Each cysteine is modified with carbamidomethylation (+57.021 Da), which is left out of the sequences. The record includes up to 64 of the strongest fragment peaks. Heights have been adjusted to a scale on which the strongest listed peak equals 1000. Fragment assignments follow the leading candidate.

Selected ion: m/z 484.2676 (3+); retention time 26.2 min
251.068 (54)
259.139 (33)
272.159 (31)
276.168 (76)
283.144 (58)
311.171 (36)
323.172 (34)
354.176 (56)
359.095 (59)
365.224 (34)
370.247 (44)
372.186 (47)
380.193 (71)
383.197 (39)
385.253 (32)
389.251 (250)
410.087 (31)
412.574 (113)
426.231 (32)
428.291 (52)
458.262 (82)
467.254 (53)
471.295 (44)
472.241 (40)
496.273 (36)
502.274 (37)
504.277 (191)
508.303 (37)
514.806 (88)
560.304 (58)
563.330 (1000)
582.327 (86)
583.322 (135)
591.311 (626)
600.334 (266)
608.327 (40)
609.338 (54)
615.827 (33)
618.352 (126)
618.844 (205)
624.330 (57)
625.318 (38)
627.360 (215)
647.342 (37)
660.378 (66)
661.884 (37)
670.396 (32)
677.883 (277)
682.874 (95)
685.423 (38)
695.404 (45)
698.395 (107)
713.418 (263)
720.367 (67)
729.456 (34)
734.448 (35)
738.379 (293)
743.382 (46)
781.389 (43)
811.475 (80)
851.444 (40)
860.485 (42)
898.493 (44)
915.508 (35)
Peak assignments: 259.139 [y2-NH3], 276.168 [y2], 370.247 [b3], 389.251 [y3], 426.231 [y7++], 471.295 [b4], 472.241 [internal LQTE], 504.277 [y4], 582.327 [b5-H2O], 591.311 [y5], 600.334 [b5], 685.423 [a6], 695.404 [b6-H2O], 713.418 [b6], 720.367 [y6-H2O], 738.379 [y6], 860.485 [b7]
Possible identities: {"KLQTEIFSDLTR": "firm"}
Modifications: none | Calculated monoisotopic mass: 1449.7827 Da | Backbone bonds with an ion: 8 of 11 | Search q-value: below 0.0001 | Taxon: Myxococcus xanthus | Measured neutral mass: 1449.781 Da | Order not fixed by the main ion series: K1-Q3, T11-R12

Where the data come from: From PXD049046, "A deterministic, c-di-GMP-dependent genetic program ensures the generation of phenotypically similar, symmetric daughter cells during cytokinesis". Source organism: Myxococcus xanthus. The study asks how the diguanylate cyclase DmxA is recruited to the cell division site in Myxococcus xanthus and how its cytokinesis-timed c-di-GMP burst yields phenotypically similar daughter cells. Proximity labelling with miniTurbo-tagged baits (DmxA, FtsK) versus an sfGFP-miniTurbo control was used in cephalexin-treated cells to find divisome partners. Conditions of this sample: material: cells; treatment: biotin 100 µM and cephalexin 35 µg/ml; time: 4 h; medium: 1% CTT liquid medium; extract: streptavidin enrichment of biotinylated proteins, on-bead tryptic digest. enzyme=trypsin. Precursors were fragmented using HCD; instrument: Orbitrap Exploris 480.